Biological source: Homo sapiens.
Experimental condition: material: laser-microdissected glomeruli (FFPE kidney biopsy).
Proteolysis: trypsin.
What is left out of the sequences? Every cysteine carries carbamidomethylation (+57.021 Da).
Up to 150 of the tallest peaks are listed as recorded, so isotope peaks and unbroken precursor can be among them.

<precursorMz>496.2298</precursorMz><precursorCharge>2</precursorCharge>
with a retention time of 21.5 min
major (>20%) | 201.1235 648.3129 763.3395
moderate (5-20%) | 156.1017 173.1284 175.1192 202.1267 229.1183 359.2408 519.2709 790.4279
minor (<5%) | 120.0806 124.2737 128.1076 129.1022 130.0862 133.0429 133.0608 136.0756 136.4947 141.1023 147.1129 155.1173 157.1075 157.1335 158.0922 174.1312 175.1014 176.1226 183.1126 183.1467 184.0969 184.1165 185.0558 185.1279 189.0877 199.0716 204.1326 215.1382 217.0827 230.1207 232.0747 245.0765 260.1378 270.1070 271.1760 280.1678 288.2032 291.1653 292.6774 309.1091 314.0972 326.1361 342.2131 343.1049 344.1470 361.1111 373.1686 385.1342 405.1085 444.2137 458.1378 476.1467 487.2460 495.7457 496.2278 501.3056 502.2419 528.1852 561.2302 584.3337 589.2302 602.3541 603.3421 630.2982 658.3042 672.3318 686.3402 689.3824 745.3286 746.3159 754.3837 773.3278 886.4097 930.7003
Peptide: DIDECALR
Reliability: near certain, 99%
Runners-up: none close
Formula: C39H66N12O16S | Precursor error: +1.0 ppm | Matched intensity: 80% | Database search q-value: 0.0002 | Source protein: Protein kinase C-binding protein NELL1 (NELL1, Q92832) | Residues: 596-603 | Precursor neutral mass: 990.445 Da | Order not fixed by the main ion series: D1-I2
Interpreted peaks: y(1)+ = 175.1192, y(2)+ = 288.2032, y(3)+ = 359.2408, y(4)+ = 519.2709, y(4)++ = 260.1378, y(5)+ = 648.3129, y(6)+ = 763.3395, b(2)+ = 229.1183, b(3)+ = 344.1470, y(1)-H2O+ = 157.1075, y(1)-NH3+ = 158.0922, y(2)-NH3+ = 271.1760, y(3)-NH3+ = 342.2131, y(4)-NH3+ = 502.2419, y(5)-H2O+ = 630.2982, y(6)-H2O+ = 745.3286, y(6)-NH3+ = 746.3159, y(6)-H2O++ = 373.1686, b(3)-H2O+ = 326.1361, a(2)+ = 201.1235, parent++ = 496.2278, int AL-CO = 157.1335, int AL = 185.1279, int DE-CO = 217.0827, int CA = 232.0747, int DE = 245.0765, int DEC = 405.1085, int DECA = 476.1467, immonium C(cam) = 133.0429, y(1)+ iso1 = 176.1226, a(2)+ iso1 = 202.1267, b(2)+ iso1 = 230.1207
Likely interfering peptide: SITSTPLSGK, charge 2, m/z 495.78; its peaks: y(1)+ = 147.1129, y(2)+ = 204.1326, y(3)+ = 291.1653, y(5)+ = 501.3056, y(6)+ = 602.3541, y(7)+ = 689.3824, y(8)+ = 790.4279